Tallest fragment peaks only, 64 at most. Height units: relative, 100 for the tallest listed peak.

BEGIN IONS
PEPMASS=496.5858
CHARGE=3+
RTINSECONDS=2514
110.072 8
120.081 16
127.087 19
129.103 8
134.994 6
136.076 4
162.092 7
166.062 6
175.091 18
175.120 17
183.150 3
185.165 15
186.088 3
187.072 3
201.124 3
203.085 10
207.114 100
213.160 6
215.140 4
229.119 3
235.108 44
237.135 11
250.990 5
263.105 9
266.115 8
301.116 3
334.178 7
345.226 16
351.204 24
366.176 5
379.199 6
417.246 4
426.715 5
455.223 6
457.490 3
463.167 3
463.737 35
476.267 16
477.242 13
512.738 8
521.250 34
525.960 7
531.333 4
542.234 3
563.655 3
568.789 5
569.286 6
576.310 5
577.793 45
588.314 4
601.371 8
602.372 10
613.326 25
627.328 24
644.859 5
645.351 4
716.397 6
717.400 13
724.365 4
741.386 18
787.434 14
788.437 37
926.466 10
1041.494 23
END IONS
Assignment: SFVLDGQQHMGIR, probability 0.99
Mods: none | Elemental formula: C64H102N20O19S | Precursor error: +0.3 ppm | Share of listed intensity explained: 63% | Bond coverage: 9 of 12 | Source protein: Homeobox protein Meis2 (MEIS2, O14770) | Location: 368-380 | Taxon: Homo sapiens | Measured neutral mass: 1486.736 Da | Residues the ladder does not order: S1-F2, G6-Q7, G11-I12
Identified fragments:
* 207.11 = a_2
* 577.79 = y_10++
* 235.11 = b_2
* 463.74 = y_8++
* 521.25 = y_9++
* 613.33 = y_5
* 627.33 = y_11++
* 1041.49 = y_9
* 741.39 = y_6
* 175.12 = y_1
* 476.27 = y_4
* 120.08 = F immonium
* 345.23 = y_3
* 185.17 = VL-CO internal
* 926.47 = y_8
* 512.74 = y_9-NH3++
* 110.07 = H immonium
* 334.18 = b_3
* 569.29 = y_10-H2O++ 13C
* 213.16 = VL internal
* 455.22 = y_8-NH3++
* 568.79 = y_10-H2O++
* 426.72 = y_7-NH3++
* 724.37 = y_6-NH3
* 301.12 = DGQ internal
* 186.09 = GQ internal
* 201.12 = LD-CO internal
* 229.12 = LD internal

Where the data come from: The sample analysed here came from Homo sapiens. The technique used to fragment the peptides was HCD.